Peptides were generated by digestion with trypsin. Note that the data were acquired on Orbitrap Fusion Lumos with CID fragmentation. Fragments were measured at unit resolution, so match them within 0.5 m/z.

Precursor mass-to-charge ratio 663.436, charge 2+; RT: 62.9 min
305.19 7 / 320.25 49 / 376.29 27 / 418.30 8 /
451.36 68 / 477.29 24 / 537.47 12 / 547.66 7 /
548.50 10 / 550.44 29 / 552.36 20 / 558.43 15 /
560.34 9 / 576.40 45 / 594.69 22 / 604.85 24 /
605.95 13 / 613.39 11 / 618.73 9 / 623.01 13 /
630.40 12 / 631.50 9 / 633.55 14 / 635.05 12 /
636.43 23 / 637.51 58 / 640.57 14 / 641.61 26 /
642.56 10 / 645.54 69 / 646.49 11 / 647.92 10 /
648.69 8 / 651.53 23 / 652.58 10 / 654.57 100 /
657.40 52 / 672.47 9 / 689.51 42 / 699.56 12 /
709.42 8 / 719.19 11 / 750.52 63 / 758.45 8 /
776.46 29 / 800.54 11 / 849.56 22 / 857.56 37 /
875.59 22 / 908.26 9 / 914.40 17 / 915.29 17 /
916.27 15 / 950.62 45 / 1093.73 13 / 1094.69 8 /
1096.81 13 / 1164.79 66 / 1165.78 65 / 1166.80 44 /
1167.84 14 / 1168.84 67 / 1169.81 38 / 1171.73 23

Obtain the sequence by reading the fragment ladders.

Precursor at m/z 663.436 and 2+, hence neutral mass 1324.857 Da.

y series, reading in from the C-terminus, initial value water plus a proton (19.018):
y1 451.36: +432.34 = K(+304.21)
y2 550.44: +99.08 = V
y3 637.51: +87.07 = S
y4 750.52: +113.01 = L/I
y5 849.56: +99.04 = V
y6 950.62: +101.06 = T
Spacing between the final y ion and MH+: 375.24 = A with the terminal +304.21

Beginning at a proton (1.007), read the b ions from the N-terminus:
b1 376.29: +375.28 = A with the terminal +304.21
b2 477.29: +101.00 = T
b3 576.40: +99.11 = V
b4 689.51: +113.11 = L/I
b5 776.46: +86.95 = S
b6 875.59: +99.13 = V
Spacing between the final b ion and MH+ minus water: 432.26 = K(+304.21)

The match is the peptide (+304.21)-ATVLSVK(+304.21). Its calculated mass is 1324.858 Da. Note that the steps do not separate L from I.

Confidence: high, 99%
Labelled peaks: y1 = 451.36; y2 = 550.44; y3 = 637.51; y4 = 750.52; y5 = 849.56; y6 = 950.62; b1 = 376.29; b2 = 477.29; b3 = 576.40; b4 = 689.51; b5 = 776.46; b6 = 875.59; b3-H2O = 558.43; b5-H2O = 758.45; b6-H2O = 857.56; a3 = 548.50; prec-H2O 2+ = 654.57